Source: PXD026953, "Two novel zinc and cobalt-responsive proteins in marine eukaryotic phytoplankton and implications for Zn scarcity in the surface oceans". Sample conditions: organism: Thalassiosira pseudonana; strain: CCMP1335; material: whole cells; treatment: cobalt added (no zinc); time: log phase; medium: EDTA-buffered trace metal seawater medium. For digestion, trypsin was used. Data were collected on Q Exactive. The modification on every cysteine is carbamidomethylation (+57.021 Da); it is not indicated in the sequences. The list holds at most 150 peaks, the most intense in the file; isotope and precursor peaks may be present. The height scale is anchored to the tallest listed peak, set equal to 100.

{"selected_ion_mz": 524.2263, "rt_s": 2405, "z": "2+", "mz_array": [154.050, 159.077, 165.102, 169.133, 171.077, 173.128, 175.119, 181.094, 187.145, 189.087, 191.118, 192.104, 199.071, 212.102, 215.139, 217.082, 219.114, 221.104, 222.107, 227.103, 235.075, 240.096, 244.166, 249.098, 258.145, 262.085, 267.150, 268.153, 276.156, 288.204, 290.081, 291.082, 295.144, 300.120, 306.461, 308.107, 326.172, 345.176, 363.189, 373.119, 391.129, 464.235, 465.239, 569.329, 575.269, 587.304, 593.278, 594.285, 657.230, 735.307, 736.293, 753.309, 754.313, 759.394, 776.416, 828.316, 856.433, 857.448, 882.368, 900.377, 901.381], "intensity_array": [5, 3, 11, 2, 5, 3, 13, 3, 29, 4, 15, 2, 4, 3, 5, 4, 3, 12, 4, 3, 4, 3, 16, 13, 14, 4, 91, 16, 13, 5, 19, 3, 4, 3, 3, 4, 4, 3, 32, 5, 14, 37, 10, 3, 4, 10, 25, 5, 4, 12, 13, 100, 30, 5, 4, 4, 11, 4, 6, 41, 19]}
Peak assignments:
  276.156 y2 +EK
  363.189 y3 +S
  464.235 y4 +T
  593.278 y5 +E
  753.309 y6 +C
  900.377 y7 +F
  295.144 b2 +FF
  258.145 y2-H2O
  345.176 y3-H2O
  575.269 y5-H2O
  882.368 y7-H2O
  267.150 a2
  171.077 int TS-H2O
  189.087 int TS
  199.071 int SE-H2O
  217.082 int SE
  262.085 int CE-CO
  290.081 int CE
  308.107 int FC
  373.119 int CET-H2O
  391.129 int CET
  268.153 a2 isotope
  291.082 int CE isotope
  465.239 y4 isotope
  594.285 y5 isotope
  754.313 y6 isotope
  901.381 y7 isotope
Proposed peptide: FFCETSEK [firm]
Modifications: only the fixed ones
Molecular formula: C46H66N10O16S
Calculated monoisotopic mass: 1046.4379 Da
Bonds covered: 6 of 7
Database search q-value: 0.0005
Neutral mass: 1046.438 Da
Residues whose order the peaks leave open: E7-K8